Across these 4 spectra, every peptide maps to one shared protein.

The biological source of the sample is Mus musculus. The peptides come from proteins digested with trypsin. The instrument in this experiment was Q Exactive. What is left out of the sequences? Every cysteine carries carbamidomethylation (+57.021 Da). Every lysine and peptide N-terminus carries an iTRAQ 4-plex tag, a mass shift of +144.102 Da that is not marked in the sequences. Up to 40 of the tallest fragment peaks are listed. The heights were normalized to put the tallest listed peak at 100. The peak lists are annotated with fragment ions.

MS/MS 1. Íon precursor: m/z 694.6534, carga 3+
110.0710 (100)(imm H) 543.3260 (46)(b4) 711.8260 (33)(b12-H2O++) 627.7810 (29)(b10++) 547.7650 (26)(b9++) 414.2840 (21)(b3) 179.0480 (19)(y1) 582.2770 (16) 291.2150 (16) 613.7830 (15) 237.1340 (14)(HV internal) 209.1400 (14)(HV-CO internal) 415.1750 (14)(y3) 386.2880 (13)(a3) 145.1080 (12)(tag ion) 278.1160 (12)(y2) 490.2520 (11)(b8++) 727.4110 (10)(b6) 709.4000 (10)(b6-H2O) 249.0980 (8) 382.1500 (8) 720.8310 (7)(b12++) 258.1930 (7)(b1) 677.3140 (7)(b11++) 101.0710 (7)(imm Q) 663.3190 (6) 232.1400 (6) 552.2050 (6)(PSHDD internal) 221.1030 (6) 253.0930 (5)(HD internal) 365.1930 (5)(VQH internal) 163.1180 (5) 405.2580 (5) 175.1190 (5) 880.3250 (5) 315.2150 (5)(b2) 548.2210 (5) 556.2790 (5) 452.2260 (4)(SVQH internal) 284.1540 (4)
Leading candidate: LGVEPSHDDCVSVQHVC, probability 0.99

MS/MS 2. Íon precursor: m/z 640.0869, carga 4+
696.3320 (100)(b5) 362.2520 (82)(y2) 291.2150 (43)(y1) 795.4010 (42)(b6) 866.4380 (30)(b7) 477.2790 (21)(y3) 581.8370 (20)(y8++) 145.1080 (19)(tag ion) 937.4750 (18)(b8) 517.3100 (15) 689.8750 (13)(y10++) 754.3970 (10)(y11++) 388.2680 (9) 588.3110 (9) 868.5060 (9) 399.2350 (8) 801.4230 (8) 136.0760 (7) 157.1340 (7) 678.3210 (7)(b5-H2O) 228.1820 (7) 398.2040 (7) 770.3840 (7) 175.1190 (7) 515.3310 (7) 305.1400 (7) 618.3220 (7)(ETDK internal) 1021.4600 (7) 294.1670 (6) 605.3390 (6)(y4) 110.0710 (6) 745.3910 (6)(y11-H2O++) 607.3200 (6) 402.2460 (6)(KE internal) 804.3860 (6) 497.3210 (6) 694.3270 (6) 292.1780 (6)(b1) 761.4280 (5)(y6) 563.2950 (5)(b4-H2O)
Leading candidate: FTTSDVAAIETDKEGVQN[+0.9840]AK, probability 0.99

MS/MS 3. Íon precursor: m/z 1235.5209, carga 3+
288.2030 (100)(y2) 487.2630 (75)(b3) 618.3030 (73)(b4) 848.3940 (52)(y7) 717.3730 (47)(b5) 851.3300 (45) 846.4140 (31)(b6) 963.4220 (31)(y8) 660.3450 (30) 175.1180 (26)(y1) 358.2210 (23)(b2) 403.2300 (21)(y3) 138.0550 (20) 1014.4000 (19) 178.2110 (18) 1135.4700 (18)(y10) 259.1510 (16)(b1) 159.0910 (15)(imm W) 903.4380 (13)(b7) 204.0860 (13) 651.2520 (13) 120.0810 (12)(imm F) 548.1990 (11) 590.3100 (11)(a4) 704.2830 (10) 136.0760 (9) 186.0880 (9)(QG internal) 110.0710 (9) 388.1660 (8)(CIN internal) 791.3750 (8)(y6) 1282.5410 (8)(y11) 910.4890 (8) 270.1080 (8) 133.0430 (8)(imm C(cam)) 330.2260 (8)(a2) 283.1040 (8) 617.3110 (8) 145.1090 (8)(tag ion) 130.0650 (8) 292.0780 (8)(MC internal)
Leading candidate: NVEMVEGNQGQMCINMEWGAFGDN[+0.9840]GCLDDIR, probability 0.99

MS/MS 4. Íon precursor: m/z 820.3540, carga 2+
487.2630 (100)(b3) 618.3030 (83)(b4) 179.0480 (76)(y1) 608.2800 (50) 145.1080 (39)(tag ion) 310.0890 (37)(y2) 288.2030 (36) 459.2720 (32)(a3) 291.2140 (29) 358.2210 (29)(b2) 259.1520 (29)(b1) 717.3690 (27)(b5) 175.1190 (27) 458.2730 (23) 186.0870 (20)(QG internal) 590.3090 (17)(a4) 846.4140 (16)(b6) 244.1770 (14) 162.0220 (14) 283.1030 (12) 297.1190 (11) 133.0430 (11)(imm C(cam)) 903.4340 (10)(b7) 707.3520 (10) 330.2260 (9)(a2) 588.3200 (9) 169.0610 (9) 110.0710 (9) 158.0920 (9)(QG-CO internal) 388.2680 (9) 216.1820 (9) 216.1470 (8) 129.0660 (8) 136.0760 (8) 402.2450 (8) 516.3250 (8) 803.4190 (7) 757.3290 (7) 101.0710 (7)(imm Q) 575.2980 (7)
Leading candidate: NVEMVEGNQGQMC, probability 0.99

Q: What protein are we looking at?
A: Hexokinase-1 (Hk1, P17710).

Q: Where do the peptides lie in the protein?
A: FTTSDVAAIETDKEGVQNAK (390-409), LGVEPSHDDCVSVQHVC (415-431), NVEMVEGNQGQMC (748-760), NVEMVEGNQGQMCINMEWGAFGDNGCLDDIR (748-778).

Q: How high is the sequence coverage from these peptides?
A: They cover 7% of the protein, 68 of its 974 residues.